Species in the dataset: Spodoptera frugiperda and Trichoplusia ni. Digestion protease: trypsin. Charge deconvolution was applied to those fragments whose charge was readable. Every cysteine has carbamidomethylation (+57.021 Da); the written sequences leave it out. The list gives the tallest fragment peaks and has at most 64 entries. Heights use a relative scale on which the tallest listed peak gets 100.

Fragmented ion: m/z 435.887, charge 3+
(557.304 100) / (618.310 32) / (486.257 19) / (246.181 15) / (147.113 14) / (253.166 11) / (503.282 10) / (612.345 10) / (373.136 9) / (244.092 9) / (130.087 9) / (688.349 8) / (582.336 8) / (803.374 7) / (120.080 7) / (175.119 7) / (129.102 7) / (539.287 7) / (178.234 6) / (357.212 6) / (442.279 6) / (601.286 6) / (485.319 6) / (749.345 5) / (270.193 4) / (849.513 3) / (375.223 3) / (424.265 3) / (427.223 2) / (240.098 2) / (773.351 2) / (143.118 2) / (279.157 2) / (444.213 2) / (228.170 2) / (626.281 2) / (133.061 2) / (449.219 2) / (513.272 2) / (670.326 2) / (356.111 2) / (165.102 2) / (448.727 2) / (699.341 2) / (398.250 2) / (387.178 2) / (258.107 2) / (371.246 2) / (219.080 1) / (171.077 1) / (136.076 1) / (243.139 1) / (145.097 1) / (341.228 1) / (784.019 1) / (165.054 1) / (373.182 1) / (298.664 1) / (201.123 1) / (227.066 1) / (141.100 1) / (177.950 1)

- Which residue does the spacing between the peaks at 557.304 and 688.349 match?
  For a gap of 131.045, the match is methionine (M), with residue mass 131.040.

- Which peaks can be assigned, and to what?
  147.113 [y(1) +K], 246.181 [y(2) +V], 375.223 [y(3) +E], 503.282 [y(4) +Q], 618.310 [y(5) +D], 749.345 [y(6) +M], 270.193 [b(2) +LR], 341.228 [b(3) +A], 442.279 [b(4) +T], 557.304 [b(5) +D], 279.157 [b(5)++], 688.349 [b(6) +M], 803.374 [b(7) +D], 129.102 [y(1)-H2O], 130.087 [y(1)-NH3], 228.170 [y(2)-H2O], 357.212 [y(3)-H2O], 486.257 [y(4)-NH3], 243.139 [y(4)-H2O++], 601.286 [y(5)-NH3], 253.166 [b(2)-NH3], 424.265 [b(4)-H2O], 539.287 [b(5)-H2O], 670.326 [b(6)-H2O], 240.098 [internal QE-H2O], 244.092 [internal DQ], 258.107 [internal QE], 373.136 [internal DQE]

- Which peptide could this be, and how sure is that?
    LRATDMDQEVK: 99%

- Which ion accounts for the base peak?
  m/z 557.304 corresponds to b(5), i.e. the first 5 residues (LRATD), charge 1+.

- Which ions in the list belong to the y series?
  y1, y2, y3, y4, y5 and y6.

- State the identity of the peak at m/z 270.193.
  The peak at m/z 270.193 belongs to b(2), i.e. the first 2 residues (LR), charge 1+.

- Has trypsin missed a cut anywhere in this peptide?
  1 (after R2).